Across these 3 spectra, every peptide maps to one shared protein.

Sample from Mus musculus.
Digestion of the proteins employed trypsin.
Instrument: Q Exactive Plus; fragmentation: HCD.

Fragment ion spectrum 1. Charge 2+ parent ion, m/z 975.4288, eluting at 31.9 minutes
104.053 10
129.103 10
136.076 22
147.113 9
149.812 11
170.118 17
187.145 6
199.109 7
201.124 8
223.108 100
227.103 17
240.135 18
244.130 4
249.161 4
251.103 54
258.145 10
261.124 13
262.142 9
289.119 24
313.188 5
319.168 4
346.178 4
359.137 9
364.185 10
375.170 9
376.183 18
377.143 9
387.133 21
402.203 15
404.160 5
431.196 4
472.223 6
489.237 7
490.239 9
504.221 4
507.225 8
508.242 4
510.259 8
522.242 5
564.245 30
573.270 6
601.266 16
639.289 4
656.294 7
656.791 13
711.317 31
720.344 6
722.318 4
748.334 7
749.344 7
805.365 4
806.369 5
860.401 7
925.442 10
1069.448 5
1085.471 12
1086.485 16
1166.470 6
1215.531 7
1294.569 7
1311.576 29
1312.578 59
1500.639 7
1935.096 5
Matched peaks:
147.113  y1
262.142  y2
376.183  y3
507.225  y4
564.245  y5
711.317  y6
925.442  y7
1085.471  y8
1311.576  y10
656.294  y10^2+
251.103  b2
364.185  b3
508.242  b5
639.289  b6
722.318  b12^2+
129.103  y1-H2O
244.130  y2-H2O
1294.569  y10-NH3
346.178  b3-H2O
223.108  a2
199.109  int. PE-CO
201.124  int. LS
227.103  int. PE
240.135  int. LSG-H2O
258.145  int. LSG
375.170  int. C[+57.0215]K[+86.0368]
387.133  int. PEC[+57.0215]
522.242  int. C[+57.0215]K[+86.0368]F
601.266  int. PEC[+57.0215]K[+86.0368]
748.334  int. PEC[+57.0215]K[+86.0368]F
104.053  imm(M)
136.076  imm(Y)
Sequence: SYLSGMPEC[+57.0215]K[+86.0368]FGMNDK (prob. 0.90)

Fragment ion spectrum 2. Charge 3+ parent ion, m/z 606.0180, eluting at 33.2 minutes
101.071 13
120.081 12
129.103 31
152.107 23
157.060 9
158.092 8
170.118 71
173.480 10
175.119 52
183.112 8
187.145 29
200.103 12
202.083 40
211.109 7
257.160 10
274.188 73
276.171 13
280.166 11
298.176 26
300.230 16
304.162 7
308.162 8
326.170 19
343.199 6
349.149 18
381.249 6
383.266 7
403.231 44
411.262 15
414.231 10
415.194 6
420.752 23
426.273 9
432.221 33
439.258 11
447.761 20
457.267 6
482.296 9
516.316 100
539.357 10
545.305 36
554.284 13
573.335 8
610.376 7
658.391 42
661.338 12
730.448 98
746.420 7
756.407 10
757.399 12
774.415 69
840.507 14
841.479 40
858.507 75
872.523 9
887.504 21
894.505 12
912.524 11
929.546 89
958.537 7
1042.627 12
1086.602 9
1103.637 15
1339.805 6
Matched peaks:
175.119  y1
274.188  y2
403.231  y3
516.316  y4
730.448  y5
858.507  y6
929.546  y7
1042.627  y8
1339.805  y11
202.083  b2
349.149  b3
661.338  b6
774.415  b7
887.504  b8
958.537  b9
1086.602  b10
158.092  y1-NH3
257.160  y2-NH3
841.479  y6-NH3
420.752  y6-H2O^2+
912.524  y7-NH3
756.407  b7-H2O
746.420  a7
200.103  int. AQ
276.171  int. FK
280.166  int. PSL-H2O
298.176  int. PSL
343.199  int. QK[+86.0368]
411.262  int. PSLL
426.273  int. KPSL
439.258  int. K[+86.0368]IE-H2O
457.267  int. K[+86.0368]IE
482.296  int. PSLLA
101.071  imm(Q)
120.081  imm(F)
Sequence: SNFKPSLLAQK[+86.0368]IEVR (prob. 0.90)

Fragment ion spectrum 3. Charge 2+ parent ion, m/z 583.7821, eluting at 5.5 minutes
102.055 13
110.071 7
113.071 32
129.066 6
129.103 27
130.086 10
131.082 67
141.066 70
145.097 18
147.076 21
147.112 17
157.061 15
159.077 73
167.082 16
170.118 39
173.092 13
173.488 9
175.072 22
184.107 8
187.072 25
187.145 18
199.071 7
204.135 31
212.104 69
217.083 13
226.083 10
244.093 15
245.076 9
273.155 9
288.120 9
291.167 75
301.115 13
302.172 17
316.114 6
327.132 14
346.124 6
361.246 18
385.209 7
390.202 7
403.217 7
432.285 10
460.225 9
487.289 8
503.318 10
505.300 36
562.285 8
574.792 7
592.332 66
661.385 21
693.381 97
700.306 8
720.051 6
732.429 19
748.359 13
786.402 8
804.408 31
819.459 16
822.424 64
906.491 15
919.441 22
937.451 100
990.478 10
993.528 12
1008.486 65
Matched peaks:
147.112  y1
204.135  y2
291.167  y3
505.300  y4
592.332  y5
693.381  y6
822.424  y7
937.451  y8
1008.486  y9
159.077  b2
129.103  y1-H2O
130.086  y1-NH3
273.155  y3-H2O
487.289  y4-H2O
804.408  y7-H2O
919.441  y8-H2O
460.225  y8-H2O^2+
990.478  y9-H2O
141.066  b2-H2O
212.104  b3-H2O
327.132  b4-H2O
131.082  a2
145.097  int. TA-CO
173.092  int. TA
187.072  int. AD
217.083  int. DE-CO
245.076  int. DE
288.120  int. TAD
302.172  int. SK[+86.0368]
316.114  int. ADE
346.124  int. DET
385.209  int. TSK[+86.0368]-H2O
403.217  int. TSK[+86.0368]
102.055  imm(E)
Sequence: GTADETSK[+86.0368]SGK (prob. 0.90)

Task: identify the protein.
AP-2 complex subunit mu (Ap2m1, P84091).

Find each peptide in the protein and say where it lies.
SYLSGMPECKFGMNDK (204-219), GTADETSKSGK (228-238), SNFKPSLLAQKIEVR (309-323).

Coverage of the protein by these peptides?
Coverage 10% (42/435 residues).